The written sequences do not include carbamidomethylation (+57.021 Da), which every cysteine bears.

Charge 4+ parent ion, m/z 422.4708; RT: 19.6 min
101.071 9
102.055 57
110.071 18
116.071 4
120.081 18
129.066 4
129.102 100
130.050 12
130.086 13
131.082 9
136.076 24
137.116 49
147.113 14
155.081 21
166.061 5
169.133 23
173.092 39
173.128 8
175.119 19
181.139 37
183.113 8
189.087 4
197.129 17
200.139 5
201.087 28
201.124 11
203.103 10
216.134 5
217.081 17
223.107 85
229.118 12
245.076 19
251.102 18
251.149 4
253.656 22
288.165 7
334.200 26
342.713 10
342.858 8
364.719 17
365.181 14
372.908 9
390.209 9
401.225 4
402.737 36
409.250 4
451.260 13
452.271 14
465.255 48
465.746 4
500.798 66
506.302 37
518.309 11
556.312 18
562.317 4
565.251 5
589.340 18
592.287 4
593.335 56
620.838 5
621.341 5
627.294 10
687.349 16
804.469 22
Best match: AEIDEEPVSKAKQSR (confidence 99%)
PTMs: none | Calculated mass: 1685.8584 Da | Mass error: -2.6 ppm | Matched intensity: 31% | Source protein: Nascent polypeptide-associated complex subunit alpha (NACA, Q13765) | Location: 57-71 | Taxon: Homo sapiens | Order not fixed by the main ion series: A1-E2, D4-E6, S9-K10, A11-K12, Q13-S14
Assigned peaks: y9²⁺ = 500.798, imm. E = 102.055, a2 = 173.092, y7²⁺ = 402.737, b2 = 201.087, y9³⁺ = 334.200, y7 = 804.469, y1 = 175.119, y10-H2O²⁺ = 556.312, y5 = 589.340, y12²⁺ = 687.349, y8²⁺ = 452.271, imm. Q = 101.071, y3 = 390.209, y11-H2O²⁺ M+1 = 621.341, y11-H2O²⁺ = 620.838

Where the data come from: Sample source (organism): Homo sapiens. Experimental condition: material: cell lysate; method: SILAC, Q Exactive; silac pair: MCF-10A vs MCF-7. Peptides were fragmented with HCD.